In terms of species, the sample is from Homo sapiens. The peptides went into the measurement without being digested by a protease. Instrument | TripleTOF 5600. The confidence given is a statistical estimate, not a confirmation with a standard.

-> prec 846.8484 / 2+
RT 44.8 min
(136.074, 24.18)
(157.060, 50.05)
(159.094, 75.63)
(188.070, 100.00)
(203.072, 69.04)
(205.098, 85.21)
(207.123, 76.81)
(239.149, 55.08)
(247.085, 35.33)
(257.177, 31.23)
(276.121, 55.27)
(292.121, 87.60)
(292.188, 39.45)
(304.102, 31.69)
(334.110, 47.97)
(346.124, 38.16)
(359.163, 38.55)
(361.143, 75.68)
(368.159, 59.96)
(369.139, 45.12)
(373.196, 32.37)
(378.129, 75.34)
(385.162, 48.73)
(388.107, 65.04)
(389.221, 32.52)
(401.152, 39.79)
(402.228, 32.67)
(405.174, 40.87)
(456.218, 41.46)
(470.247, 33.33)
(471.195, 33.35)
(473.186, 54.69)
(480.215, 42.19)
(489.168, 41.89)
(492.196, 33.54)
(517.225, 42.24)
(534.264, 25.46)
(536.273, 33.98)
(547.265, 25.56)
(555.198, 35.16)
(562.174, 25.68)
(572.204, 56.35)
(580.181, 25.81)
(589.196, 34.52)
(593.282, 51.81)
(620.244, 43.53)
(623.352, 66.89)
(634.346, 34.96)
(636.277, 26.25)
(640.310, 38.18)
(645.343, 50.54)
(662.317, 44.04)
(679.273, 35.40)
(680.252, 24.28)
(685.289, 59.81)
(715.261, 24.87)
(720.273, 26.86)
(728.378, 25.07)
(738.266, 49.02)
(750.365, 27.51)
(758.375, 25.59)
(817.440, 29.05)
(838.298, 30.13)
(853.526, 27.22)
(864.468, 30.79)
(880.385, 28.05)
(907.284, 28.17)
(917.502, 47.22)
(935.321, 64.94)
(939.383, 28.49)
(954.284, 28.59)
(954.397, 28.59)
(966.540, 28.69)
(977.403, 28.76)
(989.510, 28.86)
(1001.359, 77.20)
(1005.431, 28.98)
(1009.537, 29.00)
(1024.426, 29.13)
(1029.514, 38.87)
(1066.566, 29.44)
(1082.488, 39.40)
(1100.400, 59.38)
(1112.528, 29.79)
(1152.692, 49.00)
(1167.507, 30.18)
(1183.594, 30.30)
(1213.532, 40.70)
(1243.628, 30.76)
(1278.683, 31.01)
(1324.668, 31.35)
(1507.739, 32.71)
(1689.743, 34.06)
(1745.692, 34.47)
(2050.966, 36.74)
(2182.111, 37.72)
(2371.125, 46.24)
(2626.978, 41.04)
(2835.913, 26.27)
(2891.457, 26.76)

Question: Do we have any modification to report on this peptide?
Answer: None to report.

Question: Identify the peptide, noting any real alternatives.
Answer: {"SDMMDSAQSFITSSW": "almost certain"}

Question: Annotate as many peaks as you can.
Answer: 205.098 = y1+; 292.121 = y2+; 480.215 = y4+; 593.282 = y5+; 203.072 = b2+; 334.110 = b3+; 580.181 = b5+; 738.266 = b7+; 1100.400 = b10+; 1213.532 = b11+; 361.143 = y3-H2O+; 562.174 = b5-H2O+; 935.321 = b9-H2O+; 159.094 = imm(W)